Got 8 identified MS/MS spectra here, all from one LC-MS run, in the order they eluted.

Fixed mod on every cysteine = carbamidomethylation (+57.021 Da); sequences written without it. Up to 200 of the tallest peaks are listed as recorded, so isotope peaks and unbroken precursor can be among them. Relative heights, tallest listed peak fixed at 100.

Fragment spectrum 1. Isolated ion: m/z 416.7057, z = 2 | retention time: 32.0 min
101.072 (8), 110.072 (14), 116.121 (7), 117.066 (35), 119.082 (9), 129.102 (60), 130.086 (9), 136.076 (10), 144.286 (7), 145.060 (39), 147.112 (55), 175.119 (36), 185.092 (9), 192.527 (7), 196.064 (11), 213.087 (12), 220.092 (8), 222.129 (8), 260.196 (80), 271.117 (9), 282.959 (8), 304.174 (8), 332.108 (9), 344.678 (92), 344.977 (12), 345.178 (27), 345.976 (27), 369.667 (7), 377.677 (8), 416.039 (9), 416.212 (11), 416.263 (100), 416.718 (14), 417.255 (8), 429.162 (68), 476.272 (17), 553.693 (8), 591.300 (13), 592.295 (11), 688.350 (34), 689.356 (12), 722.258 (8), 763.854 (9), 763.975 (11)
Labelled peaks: 147.11 (y1+ +K); 260.20 (y2+ +I); 476.27 (y4+ +TD); 591.30 (y5+ +D); 688.35 (y6+ +P); 344.68 (y6++); 145.06 (b2+ +GS); 129.10 (y1-H2O+); 130.09 (y1-NH3+); 117.07 (a2+); 185.09 (SP internal); 213.09 (PD internal); 332.11 (DTD internal); 429.16 (PDTD internal); 345.18 (y6++ isotope); 689.36 (y6+ isotope)
Potential peptides:
- GSPDTDIK [near certain]
Precursor error: -0.7 ppm

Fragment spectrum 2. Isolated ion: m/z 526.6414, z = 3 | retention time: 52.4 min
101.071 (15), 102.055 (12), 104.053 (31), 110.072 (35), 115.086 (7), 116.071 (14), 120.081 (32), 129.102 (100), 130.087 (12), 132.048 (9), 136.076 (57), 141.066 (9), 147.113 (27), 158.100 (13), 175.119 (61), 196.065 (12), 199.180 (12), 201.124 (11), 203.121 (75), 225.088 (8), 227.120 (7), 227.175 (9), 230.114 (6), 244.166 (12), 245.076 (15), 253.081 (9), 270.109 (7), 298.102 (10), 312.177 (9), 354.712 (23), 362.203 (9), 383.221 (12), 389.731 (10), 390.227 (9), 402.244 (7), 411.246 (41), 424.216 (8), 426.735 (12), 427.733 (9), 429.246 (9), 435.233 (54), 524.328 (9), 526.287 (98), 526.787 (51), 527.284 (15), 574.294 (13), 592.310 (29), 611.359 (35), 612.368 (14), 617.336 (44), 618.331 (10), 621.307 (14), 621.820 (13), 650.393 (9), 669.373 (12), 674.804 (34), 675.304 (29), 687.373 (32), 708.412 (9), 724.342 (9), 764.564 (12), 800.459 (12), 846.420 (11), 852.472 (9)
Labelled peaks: 175.12 (y1+ +R); 402.24 (y3+ +VQ); 574.29 (y5+ +GD); 687.37 (y6+ +L); 800.46 (y7+ +L); 650.39 (b6+); 389.73 (b7++ +Q); 669.37 (y6-H2O+); 101.07 (imm. Q); 110.07 (imm. H)
Potential peptides:
- KIVATHQLLGDVQR [very likely]
Precursor error: -1.6 ppm | From protein: PHD finger protein 20 (Phf20, Q8BLG0)

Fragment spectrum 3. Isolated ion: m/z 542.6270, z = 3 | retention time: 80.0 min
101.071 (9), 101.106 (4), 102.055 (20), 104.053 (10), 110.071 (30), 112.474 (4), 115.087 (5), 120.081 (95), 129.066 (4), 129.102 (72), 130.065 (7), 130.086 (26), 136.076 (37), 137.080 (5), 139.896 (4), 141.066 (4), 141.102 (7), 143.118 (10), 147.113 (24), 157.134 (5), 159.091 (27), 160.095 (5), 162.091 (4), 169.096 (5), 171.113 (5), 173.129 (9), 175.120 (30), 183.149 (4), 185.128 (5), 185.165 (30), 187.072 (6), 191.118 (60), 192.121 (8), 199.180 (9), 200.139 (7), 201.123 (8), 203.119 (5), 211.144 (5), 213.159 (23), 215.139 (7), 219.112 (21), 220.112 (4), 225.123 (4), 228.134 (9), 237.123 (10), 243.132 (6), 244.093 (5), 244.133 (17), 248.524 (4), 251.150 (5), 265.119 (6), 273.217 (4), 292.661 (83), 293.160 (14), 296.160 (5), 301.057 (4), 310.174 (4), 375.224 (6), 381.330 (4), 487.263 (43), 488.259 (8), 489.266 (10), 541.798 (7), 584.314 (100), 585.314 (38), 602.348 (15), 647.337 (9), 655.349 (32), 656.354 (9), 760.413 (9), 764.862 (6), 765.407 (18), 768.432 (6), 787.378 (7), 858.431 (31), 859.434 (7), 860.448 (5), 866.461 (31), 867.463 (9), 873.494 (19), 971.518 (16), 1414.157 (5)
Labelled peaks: 175.12 (y1+ +R); 487.26 (y4+ +PSQ); 244.13 (y4++); 584.31 (y5+ +P); 292.66 (y5++); 655.35 (y6+ +A); 768.43 (y7+ +L); 858.43 (b8+); 971.52 (b9+ +L); 101.07 (imm. Q); 101.11 (imm. K); 102.06 (imm. E); 104.05 (imm. M); 293.16 (y5++ isotope); 585.31 (y5+ isotope); 656.35 (y6+ isotope); 859.43 (b8+ isotope)
Potential peptides:
- LKLDMGEALAPPSQR [very likely]
Precursor error: -0.9 ppm | From protein: Proline-, glutamic acid- and leucine-rich protein 1 (Pelp1, Q9DBD5)
Looks chimeric with: AFTYINLDK, charge 2, m/z 542.79; its peaks: 147.11 (y1+); 219.11 (b2+); 375.22 (y3+); 489.27 (y4+); 602.35 (y5+); 765.41 (y6+); 866.46 (y7+)

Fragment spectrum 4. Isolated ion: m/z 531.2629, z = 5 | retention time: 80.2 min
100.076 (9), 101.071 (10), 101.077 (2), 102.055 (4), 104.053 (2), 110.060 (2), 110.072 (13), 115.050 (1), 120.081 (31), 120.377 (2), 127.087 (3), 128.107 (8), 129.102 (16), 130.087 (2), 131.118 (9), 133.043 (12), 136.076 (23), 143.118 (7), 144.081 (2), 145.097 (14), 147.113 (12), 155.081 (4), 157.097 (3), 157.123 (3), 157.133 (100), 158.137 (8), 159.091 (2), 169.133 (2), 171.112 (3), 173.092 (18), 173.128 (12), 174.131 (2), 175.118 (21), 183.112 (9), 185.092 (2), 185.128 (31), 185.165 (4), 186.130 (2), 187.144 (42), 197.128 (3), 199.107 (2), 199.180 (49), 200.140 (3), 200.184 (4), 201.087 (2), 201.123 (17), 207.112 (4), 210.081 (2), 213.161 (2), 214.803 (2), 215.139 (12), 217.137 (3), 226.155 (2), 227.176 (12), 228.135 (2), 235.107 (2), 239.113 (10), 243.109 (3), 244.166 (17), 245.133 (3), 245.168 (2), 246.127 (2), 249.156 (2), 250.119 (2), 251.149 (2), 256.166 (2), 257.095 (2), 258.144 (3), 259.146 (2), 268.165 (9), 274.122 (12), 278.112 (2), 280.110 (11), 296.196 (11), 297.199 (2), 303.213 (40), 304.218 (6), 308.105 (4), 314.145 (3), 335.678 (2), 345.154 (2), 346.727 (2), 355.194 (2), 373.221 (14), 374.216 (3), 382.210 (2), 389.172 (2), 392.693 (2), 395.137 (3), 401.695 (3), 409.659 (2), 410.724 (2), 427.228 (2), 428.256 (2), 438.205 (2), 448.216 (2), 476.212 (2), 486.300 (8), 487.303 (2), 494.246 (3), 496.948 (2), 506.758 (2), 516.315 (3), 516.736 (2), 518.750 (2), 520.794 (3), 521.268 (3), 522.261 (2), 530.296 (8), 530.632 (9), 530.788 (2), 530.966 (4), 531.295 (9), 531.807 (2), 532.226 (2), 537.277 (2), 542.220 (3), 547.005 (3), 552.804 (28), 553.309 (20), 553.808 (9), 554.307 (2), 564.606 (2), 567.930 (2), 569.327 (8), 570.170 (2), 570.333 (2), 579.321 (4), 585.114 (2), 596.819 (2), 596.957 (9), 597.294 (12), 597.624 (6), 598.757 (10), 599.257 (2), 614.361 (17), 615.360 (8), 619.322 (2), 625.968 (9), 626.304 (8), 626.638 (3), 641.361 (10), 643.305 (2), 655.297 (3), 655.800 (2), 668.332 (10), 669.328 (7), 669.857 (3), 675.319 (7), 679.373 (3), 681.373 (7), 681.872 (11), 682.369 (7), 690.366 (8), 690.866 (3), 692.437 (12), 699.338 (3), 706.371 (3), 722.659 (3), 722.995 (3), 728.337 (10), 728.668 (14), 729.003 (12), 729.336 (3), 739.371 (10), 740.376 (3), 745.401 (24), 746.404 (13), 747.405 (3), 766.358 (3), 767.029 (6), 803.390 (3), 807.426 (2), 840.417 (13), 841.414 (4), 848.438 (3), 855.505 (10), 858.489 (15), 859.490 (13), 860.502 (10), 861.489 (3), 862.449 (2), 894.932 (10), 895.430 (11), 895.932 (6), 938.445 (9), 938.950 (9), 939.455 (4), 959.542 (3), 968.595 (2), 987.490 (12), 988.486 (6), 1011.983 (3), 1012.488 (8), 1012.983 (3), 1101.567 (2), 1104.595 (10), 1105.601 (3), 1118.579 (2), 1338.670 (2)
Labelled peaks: 175.12 (y1+ +R); 303.21 (y2+ +K); 668.33 (y5+ +SYD); 739.37 (y6+ +A); 840.42 (y7+ +T); 987.49 (y8+ +F); 494.25 (y8++); 619.32 (y10++ +HL); 1338.67 (y11+ +T); 564.61 (y14+++ +SHE); 894.93 (y15++ +P); 596.96 (y15+++); 938.45 (y16++ +S); 625.97 (y16+++); 1011.98 (y17++ +F); 728.34 (y18+++ +C); 185.13 (b2+ +AI); 256.17 (b3+ +A); 157.13 (a2+); 395.14 (CFS internal); 102.06 (imm. E); 110.07 (imm. H); 120.08 (imm. F); 133.04 (imm. C(cam)); 136.08 (imm. Y); 158.14 (a2+ isotope); 186.13 (b2+ isotope); 304.22 (y2+ isotope); 597.29 (y15+++ isotope); 597.62 (y15+++ 2nd isotope); 626.30 (y16+++ isotope); 626.64 (y16+++ 2nd isotope); 728.67 (y18+++ isotope); 729.00 (y18+++ 2nd isotope); 729.34 (y18+++ 3rd isotope); 740.38 (y6+ isotope); 841.41 (y7+ isotope); 895.43 (y15++ isotope); 895.93 (y15++ 2nd isotope); 938.95 (y16++ isotope); 939.46 (y16++ 2nd isotope); 988.49 (y8+ isotope)
Potential peptides:
- AIATLCFSPSHETHLFTASYDKR [near certain]
Precursor error: -0.8 ppm | From protein: Leucine-rich repeat and WD repeat-containing protein 1 (LRWD1, Q8BUI3)

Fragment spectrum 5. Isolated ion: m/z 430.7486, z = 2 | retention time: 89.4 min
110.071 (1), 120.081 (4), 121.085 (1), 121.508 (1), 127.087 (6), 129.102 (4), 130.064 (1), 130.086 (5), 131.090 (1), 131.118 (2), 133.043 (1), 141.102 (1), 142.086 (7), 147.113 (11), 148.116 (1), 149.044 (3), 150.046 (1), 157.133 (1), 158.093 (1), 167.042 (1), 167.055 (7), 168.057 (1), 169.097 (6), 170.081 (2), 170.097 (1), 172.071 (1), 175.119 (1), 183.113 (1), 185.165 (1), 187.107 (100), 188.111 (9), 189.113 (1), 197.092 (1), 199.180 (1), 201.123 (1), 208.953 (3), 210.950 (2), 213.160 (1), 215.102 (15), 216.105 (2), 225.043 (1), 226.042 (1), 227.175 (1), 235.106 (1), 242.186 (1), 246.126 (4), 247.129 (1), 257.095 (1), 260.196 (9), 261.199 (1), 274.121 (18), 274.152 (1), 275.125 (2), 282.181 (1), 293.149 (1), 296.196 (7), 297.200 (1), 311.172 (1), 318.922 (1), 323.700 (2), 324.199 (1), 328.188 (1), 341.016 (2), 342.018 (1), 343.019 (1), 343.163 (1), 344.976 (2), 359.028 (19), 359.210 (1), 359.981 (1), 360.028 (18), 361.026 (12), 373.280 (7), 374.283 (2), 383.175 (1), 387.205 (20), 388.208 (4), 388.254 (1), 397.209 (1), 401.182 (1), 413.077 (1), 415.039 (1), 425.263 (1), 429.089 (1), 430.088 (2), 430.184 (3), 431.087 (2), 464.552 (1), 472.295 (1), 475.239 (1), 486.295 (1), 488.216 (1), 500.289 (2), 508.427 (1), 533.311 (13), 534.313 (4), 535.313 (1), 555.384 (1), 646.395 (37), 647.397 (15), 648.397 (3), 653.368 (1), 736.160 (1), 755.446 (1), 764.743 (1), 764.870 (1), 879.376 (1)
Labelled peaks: 147.11 (y1+ +K); 260.20 (y2+ +I); 373.28 (y3+ +L); 533.31 (y4+ +C); 646.40 (y5+ +L); 323.70 (y5++); 215.10 (b2+ +DV); 328.19 (b3+ +L); 488.22 (b4+ +C); 129.10 (y1-H2O+); 130.09 (y1-NH3+); 242.19 (y2-H2O+); 197.09 (b2-H2O+); 187.11 (a2+); 185.17 (VL-CO internal); 199.18 (LI-CO internal); 213.16 (VL internal); 227.18 (LI internal); 246.13 (LC-CO internal); 274.12 (LC internal); 387.21 (LCL internal); 500.29 (LCLI internal); 133.04 (imm. C(cam)); 131.09 (y1-NH3+ isotope); 148.12 (y1+ isotope); 188.11 (a2+ isotope); 189.11 (a2+ 2nd isotope); 216.11 (b2+ isotope); 247.13 (LC-CO internal isotope); 261.20 (y2+ isotope); 275.13 (LC internal isotope); 324.20 (y5++ isotope); 374.28 (y3+ isotope); 388.21 (LCL internal isotope); 534.31 (y4+ isotope); 535.31 (y4+ 2nd isotope); 647.40 (y5+ isotope); 648.40 (y5+ 2nd isotope)
Potential peptides:
- DVLCLIK [near certain]
Precursor error: -1.3 ppm | From protein: Nuclear pore complex protein Nup160 (Nup160, Q9Z0W3)

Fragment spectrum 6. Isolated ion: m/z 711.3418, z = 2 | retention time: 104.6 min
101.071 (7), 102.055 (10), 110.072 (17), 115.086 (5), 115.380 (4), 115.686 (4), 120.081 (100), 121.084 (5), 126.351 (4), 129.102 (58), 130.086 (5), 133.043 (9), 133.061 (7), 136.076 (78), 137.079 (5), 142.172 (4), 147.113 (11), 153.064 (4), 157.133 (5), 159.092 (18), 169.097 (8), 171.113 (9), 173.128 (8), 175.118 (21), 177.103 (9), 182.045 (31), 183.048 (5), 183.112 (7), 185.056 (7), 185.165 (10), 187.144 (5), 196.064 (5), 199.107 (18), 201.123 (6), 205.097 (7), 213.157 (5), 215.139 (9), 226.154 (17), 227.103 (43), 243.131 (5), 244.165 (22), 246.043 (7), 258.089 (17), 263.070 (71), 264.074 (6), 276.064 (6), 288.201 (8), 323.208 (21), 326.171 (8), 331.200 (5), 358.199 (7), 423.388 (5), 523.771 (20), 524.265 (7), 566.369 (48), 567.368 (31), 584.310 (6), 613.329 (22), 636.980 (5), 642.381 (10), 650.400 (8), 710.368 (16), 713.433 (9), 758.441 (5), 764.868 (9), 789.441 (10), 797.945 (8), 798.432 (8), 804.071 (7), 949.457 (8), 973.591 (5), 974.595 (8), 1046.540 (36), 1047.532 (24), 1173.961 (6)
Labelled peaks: 147.11 (y1+ +K); 642.38 (y6+); 1046.54 (y9+ +PCF); 523.77 (y9++); 263.07 (b2+ +DM(+15.99)); 129.10 (y1-H2O+); 130.09 (y1-NH3+); 102.06 (imm. E); 120.08 (imm. F); 133.04 (imm. C(cam)); 121.08 (imm. F isotope); 264.07 (b2+ isotope)
Potential peptides:
- DM(+15.99)LPCFPEGLVK [very likely]
Precursor error: -2.8 ppm | From protein: RRP12-like protein (Rrp12, Q6P5B0)

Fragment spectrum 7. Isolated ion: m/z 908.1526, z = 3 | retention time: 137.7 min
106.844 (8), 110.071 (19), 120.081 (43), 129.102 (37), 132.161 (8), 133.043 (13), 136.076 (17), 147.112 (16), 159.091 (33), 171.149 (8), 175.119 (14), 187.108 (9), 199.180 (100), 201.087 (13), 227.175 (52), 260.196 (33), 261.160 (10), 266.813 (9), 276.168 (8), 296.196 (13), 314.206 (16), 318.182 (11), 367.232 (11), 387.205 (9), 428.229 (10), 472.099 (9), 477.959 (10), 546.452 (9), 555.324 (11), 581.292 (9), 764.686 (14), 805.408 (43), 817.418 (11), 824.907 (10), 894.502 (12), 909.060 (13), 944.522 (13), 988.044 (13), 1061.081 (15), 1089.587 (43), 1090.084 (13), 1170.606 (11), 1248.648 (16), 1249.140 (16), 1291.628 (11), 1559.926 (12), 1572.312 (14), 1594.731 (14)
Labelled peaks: 147.11 (y1+ +K); 260.20 (y2+ +L); 555.32 (y10++); 894.50 (y16++); 1061.08 (y19++ +FSV); 1089.59 (y20++ +G); 1248.65 (y23++ +SAC); 227.18 (b2+ +IL); 314.21 (b3+ +S); 129.10 (y1-H2O+); 296.20 (b3-H2O+); 367.23 (b4-H2O+); 199.18 (a2+); 187.11 (SV internal); 110.07 (imm. H); 120.08 (imm. F); 133.04 (imm. C(cam)); 136.08 (imm. Y); 1090.08 (y20++ isotope); 1249.14 (y23++ isotope)
Potential peptides:
- ILSACGFSVLLTSYTHSAVDNILLK [very likely]
Precursor error: -1.9 ppm | From protein: DNA replication ATP-dependent helicase/nuclease DNA2 (Dna2, Q6ZQJ5)

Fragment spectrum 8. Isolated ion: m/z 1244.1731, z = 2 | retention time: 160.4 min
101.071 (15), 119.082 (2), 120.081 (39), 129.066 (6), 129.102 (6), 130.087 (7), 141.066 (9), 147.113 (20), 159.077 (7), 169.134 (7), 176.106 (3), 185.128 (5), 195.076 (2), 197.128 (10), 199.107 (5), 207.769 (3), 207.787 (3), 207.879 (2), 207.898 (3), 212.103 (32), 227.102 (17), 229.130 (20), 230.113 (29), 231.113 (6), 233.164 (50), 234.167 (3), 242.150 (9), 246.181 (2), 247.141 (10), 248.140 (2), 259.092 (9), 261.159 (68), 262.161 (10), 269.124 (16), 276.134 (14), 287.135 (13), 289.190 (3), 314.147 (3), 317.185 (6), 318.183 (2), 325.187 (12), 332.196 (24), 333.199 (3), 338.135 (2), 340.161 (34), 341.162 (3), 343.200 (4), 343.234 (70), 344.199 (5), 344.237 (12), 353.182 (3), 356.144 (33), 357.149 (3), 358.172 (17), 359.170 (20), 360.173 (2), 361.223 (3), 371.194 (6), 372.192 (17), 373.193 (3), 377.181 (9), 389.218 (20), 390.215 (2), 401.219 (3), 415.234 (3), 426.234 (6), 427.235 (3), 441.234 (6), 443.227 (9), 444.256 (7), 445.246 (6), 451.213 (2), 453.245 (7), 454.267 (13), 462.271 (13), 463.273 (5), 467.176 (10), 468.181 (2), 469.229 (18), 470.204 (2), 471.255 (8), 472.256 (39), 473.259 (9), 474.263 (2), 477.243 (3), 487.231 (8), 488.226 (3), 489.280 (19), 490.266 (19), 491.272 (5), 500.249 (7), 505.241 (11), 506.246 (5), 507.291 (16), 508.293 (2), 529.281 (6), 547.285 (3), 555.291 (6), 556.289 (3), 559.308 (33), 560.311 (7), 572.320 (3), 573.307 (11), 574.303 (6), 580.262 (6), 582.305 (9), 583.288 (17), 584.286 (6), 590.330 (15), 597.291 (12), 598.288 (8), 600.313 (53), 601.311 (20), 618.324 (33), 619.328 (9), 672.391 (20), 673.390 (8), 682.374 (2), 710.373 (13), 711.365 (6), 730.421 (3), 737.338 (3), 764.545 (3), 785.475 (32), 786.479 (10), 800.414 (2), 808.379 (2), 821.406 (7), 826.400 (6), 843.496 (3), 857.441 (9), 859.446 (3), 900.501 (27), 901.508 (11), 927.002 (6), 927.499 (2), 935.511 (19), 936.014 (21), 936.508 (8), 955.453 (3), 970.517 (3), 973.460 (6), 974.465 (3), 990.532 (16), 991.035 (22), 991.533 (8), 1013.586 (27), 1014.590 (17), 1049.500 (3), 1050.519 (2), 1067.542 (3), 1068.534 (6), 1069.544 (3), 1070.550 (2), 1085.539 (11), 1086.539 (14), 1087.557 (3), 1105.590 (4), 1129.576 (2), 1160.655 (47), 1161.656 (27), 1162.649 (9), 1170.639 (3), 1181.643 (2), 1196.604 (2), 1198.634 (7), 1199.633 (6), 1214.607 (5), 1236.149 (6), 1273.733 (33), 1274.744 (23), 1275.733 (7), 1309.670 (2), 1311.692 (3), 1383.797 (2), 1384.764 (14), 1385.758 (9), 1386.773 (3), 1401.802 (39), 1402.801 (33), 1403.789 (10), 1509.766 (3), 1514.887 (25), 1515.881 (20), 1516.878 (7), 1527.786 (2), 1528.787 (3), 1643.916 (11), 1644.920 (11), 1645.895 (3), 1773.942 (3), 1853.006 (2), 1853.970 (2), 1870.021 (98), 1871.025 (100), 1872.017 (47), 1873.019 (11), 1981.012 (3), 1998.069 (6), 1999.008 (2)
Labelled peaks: 147.11 (y1+ +K); 246.18 (y2+ +V); 343.23 (y3+ +P); 559.31 (y5+ +SE); 672.39 (y6+ +L); 785.48 (y7+ +L); 900.50 (y8+ +D); 1013.59 (y9+ +L); 1160.66 (y10+ +F); 1273.73 (y11+ +L); 1401.80 (y12+ +Q); 1514.89 (y13+ +I); 1643.92 (y14+ +E); 1870.02 (y16+ +PE); 935.51 (y16++); 1998.07 (y17+ +Q); 1170.64 (y21++); 261.16 (b2+ +FL); 332.20 (b3+ +A); 389.22 (b4+ +G); 490.27 (b5+ +T); 618.32 (b6+ +Q); 973.46 (b9+ +PEE); 1086.54 (b10+ +I); 1214.61 (b11+ +Q); 129.10 (y1-H2O+); 130.09 (y1-NH3+); 454.27 (y4-H2O+); 1383.80 (y12-H2O+); 1384.76 (y12-NH3+); 1853.01 (y16-NH3+); 927.00 (y16-NH3++); 990.53 (y17-H2O++); 991.04 (y17-NH3++); 1105.59 (y20-NH3++); 472.26 (b5-H2O+); 600.31 (b6-H2O+); 955.45 (b9-H2O+); 1068.53 (b10-H2O+); 1309.67 (b12-H2O+); 233.16 (a2+); 361.22 (a4+); 462.27 (a5+); 590.33 (a6+); 129.07 (AG internal); 141.07 (GT-H2O internal); 159.08 (GT internal); 169.13 (PV-CO internal); 185.13 (LA internal); 197.13 (PV internal); 199.11 (PE-CO internal); 212.10 (TQ-H2O internal); 227.10 (PE internal); 230.11 (TQ internal); 242.15 (IQ internal); 259.09 (EE internal); 269.12 (GTQ-H2O internal); 287.14 (GTQ internal); 338.14 (PEE-H2O internal); 343.20 (LAGT internal); 353.18 (EIQ-H2O internal); 356.14 (PEE internal); 358.17 (AGTQ internal); 371.19 (EIQ internal); 469.23 (PEEI internal); 597.29 (PEEIQ internal); 710.37 (PEEIQL internal); 101.07 (imm. Q); 120.08 (imm. F); 234.17 (a2+ isotope); 262.16 (b2+ isotope); 333.20 (b3+ isotope); 344.24 (y3+ isotope); 357.15 (PEE internal isotope); 463.27 (a5+ isotope); 473.26 (b5-H2O+ isotope); 474.26 (b5-H2O+ 2nd isotope); 491.27 (b5+ isotope); 560.31 (y5+ isotope); 598.29 (PEEIQ internal isotope); 601.31 (b6-H2O+ isotope); 619.33 (b6+ isotope); 673.39 (y6+ isotope); 786.48 (y7+ isotope); 901.51 (y8+ isotope); 927.50 (y16-NH3++ isotope); 936.01 (y16++ isotope); 936.51 (y16++ 2nd isotope); 974.47 (b9+ isotope); 991.53 (y17-NH3++ isotope); 1014.59 (y9+ isotope); 1069.54 (b10-H2O+ isotope); 1070.55 (b10-H2O+ 2nd isotope); 1161.66 (y10+ isotope); 1274.74 (y11+ isotope); 1385.76 (y12-NH3+ isotope); 1386.77 (y12-NH3+ 2nd isotope); 1402.80 (y12+ isotope); 1515.88 (y13+ isotope); 1516.88 (y13+ 2nd isotope); 1644.92 (y14+ isotope); 1871.03 (y16+ isotope); 1872.02 (y16+ 2nd isotope); 1873.02 (y16+ 3rd isotope)
Potential peptides:
- FLAGTQPEEIQLFLDLLSEPVK [near certain]
Precursor error: +0.3 ppm | From protein: Small subunit processome component 20 homolog (Utp20, Q5XG71)

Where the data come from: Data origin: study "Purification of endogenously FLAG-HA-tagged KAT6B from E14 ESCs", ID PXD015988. Sample from Mus musculus. Endogenous KAT6B was tagged at its N-terminus with FLAG-HA by CRISPR editing in mouse E14 embryonic stem cells, and KAT6B with its associated proteins was purified from nuclear extract by anti-FLAG affinity purification to identify interaction partners. Three replicate purifications were analysed. Nuclear extract, anti-FLAG bead pull-down, 3xFLAG peptide elution, SDS-PAGE, in-gel trypsin digestion, StageTip cleanup; nanoLC on 50 cm EASY-Spray column, Orbitrap Fusion Lumos DDA with HCD and ion trap MS2. Protease for the digest: trypsin. Spectra from Orbitrap Fusion Lumos, fragmentation method HCD.